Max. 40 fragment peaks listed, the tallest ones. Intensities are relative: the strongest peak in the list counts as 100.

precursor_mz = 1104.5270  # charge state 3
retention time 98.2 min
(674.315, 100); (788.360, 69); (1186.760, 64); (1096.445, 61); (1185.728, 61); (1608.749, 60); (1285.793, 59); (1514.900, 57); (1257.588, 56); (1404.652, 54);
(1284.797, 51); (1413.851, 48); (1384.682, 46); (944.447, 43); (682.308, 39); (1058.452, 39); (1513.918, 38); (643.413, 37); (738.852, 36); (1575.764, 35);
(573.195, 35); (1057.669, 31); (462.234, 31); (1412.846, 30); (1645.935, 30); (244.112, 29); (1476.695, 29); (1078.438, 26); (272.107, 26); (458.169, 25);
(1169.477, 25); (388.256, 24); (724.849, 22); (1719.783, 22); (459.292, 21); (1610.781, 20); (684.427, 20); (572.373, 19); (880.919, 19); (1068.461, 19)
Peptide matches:
1. PC(+71.04)GEDWLSHPLGIVQGFFAQNGVNPDWEK: 75%
Labelled peaks: 674.315 is y5, 788.360 is y6, 1096.445 is b9, 1608.749 is y14, 1257.588 is y11, 1404.652 is y12, 944.447 is y8, 682.308 is b12++, 738.852 is b13++, 1575.764 is b14, 573.195 is b5, 462.234 is y3, 244.112 is a2, 1476.695 is b13, 1078.438 is b9-H2O, 272.107 is b2, 458.169 is b4, 1719.783 is y15-NH3, 880.919 is b16++, 1068.461 is a9

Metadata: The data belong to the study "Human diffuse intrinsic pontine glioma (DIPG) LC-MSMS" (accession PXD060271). Sample from Homo sapiens. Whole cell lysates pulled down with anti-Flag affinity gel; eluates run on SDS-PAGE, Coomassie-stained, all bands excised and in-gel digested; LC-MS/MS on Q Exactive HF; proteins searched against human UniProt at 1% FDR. Sample conditions: material: cells; extract: anti-Flag immunoprecipitation. The digesting enzyme was trypsin. Instrument: Q Exactive HF (fragmentation by HCD).